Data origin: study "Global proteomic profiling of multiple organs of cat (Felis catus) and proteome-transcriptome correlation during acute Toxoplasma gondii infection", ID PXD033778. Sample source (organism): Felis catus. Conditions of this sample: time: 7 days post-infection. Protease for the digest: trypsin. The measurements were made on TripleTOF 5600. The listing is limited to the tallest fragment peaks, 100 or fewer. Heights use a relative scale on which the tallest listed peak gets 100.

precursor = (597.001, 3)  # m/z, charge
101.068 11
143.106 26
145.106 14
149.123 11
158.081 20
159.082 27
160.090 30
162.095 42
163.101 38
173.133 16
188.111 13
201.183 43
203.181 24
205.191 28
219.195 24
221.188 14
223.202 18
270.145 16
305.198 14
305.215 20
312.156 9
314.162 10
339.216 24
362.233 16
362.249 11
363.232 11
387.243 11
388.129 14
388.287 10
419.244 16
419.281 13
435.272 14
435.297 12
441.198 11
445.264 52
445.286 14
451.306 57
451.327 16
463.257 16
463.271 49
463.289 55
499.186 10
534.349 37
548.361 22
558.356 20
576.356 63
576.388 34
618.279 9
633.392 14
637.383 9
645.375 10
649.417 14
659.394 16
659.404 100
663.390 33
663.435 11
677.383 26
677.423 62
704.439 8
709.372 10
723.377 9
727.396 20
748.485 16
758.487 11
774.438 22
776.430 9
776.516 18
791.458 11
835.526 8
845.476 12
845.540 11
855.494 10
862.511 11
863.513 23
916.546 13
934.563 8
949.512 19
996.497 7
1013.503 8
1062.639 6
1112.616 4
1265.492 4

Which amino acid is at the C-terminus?
K, lysine.

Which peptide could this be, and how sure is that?
[+304.2054]-GTITVSAQEM[+15.9949]K[+304.2054]
Assignment confidence: secure

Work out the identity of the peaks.
  451.33 y1
  727.40 y3
  1112.62 y7
  362.23 b1
  463.29 b2
  576.36 b3
  677.42 b4
  863.51 b6
  934.56 b7
  709.37 y3-H2O
  791.46 y4-CH4SO
  996.50 y6-NH3
  445.26 b2-H2O
  558.36 b3-H2O
  659.40 b4-H2O
  758.49 b5-H2O
  916.55 b7-H2O
  435.30 a2
  548.36 a3
  835.53 a6
  305.22 intact tag

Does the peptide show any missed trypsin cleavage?
The peptide contains none.

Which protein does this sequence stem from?
C2 domain-containing protein (CPNE1, A0ABI7ZVQ2), residues 206 to 216.

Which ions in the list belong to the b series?
b1, b2, b3, b4, b6 and b7.